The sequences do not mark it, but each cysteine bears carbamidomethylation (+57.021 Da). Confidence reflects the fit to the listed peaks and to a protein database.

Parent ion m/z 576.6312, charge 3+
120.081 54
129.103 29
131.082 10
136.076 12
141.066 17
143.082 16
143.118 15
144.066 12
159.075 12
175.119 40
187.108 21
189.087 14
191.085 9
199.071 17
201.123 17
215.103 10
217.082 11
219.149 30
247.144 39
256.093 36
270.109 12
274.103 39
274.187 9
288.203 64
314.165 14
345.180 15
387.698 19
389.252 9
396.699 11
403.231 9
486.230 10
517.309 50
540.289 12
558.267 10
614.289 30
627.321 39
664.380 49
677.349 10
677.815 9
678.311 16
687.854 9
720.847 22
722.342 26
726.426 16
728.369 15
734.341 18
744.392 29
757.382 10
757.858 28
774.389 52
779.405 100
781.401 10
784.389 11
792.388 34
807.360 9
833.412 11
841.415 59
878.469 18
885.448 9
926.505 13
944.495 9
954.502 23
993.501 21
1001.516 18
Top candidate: VRDDQLGGIFSHDIR (very strong)
Error: -1.9 ppm
Share of listed intensity explained: 35%
Backbone bonds with an ion: 11 of 14
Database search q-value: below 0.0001
Observed mass: 1726.872 Da
Stretches of unproven order: V1-D4
Explained peaks:
120.081	b2-NH3^2+
175.119	y1
288.203	y2
314.165	y5^2+
387.698	y6^2+
403.231	y3
486.230	b4
540.289	y4
614.289	b5
627.321	y5
720.847	b13^2+
774.389	y6
784.389	b7
841.415	b8
926.505	a9
944.495	y8
954.502	b9
1001.516	y9

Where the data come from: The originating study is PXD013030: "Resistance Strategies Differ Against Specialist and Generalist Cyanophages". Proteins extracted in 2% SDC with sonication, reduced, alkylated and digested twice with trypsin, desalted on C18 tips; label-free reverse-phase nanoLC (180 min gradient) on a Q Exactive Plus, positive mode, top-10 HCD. The digesting enzyme was trypsin. Fragmentation = HCD.